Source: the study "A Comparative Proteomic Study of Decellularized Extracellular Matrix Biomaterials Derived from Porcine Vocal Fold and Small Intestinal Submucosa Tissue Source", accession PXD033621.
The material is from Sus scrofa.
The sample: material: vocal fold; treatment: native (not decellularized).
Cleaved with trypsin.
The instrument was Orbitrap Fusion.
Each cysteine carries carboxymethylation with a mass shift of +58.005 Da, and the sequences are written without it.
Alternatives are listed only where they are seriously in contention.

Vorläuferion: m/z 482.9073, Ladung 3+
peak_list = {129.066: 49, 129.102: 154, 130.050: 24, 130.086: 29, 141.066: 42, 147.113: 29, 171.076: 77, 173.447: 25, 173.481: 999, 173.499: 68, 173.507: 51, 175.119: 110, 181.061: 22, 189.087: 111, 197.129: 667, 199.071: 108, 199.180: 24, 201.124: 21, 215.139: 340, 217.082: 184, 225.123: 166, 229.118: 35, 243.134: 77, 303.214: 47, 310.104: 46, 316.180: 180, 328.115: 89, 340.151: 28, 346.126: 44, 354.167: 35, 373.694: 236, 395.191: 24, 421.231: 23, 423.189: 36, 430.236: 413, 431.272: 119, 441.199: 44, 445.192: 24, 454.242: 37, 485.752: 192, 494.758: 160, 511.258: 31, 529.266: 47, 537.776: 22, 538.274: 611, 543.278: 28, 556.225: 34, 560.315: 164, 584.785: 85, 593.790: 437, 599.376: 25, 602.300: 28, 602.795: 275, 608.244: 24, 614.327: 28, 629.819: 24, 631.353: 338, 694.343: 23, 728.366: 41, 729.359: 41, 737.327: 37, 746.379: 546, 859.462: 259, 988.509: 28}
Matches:
- ELESELDAEQKR	99%
Chemical formula: C59H99N17O25; Theoretical neutral mass: 1445.6998 Da; Error: +0.2 ppm; Share of listed intensity explained: 67%; Backbone bonds with an ion: 10 of 11; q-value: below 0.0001; Measured neutral mass: 1445.700 Da
Ion assignments: y_1 (175.119); ES-CO internal (189.087); ES-H2O internal (199.071); LD-CO internal (201.124); a_2 (215.139); ES internal (217.082); b_2-H2O (225.123); LD internal (229.118); b_2 (243.134); y_2 (303.214); y_5++ (316.180); ESE-H2O internal (328.115); ESE internal (346.126); b_3-H2O (354.167); y_6++ (373.694); y_7-H2O++ (421.231); y_7++ (430.236); y_3 (431.272); b_4-H2O (441.199); SELD internal (445.192); y_8-H2O++ (485.752); y_8++ (494.758); y_9-H2O++ (529.266); y_9++ (538.274); y_4 (560.315); y_10-H2O++ (593.790); y_10++ (602.795); y_5-NH3 (614.327); y_5 (631.353); y_6-H2O (728.366); y_6-NH3 (729.359); y_6 (746.379); y_7 (859.462); y_8 (988.509)